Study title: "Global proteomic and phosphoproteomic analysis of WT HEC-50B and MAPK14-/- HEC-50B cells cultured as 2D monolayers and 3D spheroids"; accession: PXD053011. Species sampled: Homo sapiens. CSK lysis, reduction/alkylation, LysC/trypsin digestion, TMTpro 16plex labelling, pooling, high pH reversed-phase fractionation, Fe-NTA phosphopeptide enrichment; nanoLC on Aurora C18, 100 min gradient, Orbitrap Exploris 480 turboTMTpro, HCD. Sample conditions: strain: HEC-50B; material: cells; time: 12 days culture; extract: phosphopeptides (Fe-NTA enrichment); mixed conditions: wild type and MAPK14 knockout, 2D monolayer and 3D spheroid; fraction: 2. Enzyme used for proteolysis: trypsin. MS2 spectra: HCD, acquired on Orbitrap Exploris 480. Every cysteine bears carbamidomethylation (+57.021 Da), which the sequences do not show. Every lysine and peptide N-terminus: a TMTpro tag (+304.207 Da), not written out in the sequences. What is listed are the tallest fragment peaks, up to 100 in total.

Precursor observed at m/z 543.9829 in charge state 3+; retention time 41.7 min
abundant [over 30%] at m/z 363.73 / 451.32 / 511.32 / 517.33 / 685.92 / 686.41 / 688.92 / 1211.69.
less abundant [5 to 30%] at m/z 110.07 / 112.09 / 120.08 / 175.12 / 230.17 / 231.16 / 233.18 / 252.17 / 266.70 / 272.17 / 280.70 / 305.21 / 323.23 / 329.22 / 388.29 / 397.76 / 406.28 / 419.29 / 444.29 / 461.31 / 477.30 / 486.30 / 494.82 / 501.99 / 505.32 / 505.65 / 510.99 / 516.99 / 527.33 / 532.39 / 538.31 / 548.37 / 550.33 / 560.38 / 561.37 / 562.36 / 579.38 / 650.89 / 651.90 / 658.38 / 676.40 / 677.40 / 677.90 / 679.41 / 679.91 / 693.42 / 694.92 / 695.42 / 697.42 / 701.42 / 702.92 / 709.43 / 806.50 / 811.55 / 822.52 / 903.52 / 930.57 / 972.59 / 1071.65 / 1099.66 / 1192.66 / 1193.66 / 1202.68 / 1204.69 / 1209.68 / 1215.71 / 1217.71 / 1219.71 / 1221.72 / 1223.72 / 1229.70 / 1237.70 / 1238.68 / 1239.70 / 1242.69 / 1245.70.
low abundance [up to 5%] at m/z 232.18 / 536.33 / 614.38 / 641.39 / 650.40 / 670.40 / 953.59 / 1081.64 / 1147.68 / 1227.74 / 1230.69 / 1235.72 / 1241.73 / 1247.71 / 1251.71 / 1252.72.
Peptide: RVPS[Phospho]INQK (confidence 99%)
Calculated monoisotopic mass: 1628.9260 Da | Bonds covered: 7 of 7 | Protein: X-linked retinitis pigmentosa GTPase regulator (RPGR, Q92834) | Protein positions: 958-965 | Organism: Homo sapiens | Residues the ladder does not order: none
Assignments: y1+ at 451.32, y2+ at 579.38, y3+ at 693.42, y4+ at 806.50, b1+ at 461.31, b1++ at 231.16, b2+ at 560.38, b2++ at 280.70, b3++ at 329.22, y2-H2O+ at 561.37, y2-NH3+ at 562.36, y3-NH3+ at 676.40, y6-H3PO4+ at 972.59, y7-H3PO4+ at 1071.65, y7-H3PO4++ at 536.33, b4-H3PO4++ at 363.73, b6-H3PO4+ at 953.59, b6-H3PO4++ at 477.30, b7-H3PO4+ at 1081.64, a2+ at 532.39, precursor-H3PO4+++ at 511.32, precursor-NH3+++ at 538.31, R-NH3 immonium at 112.09, tag ion at 305.21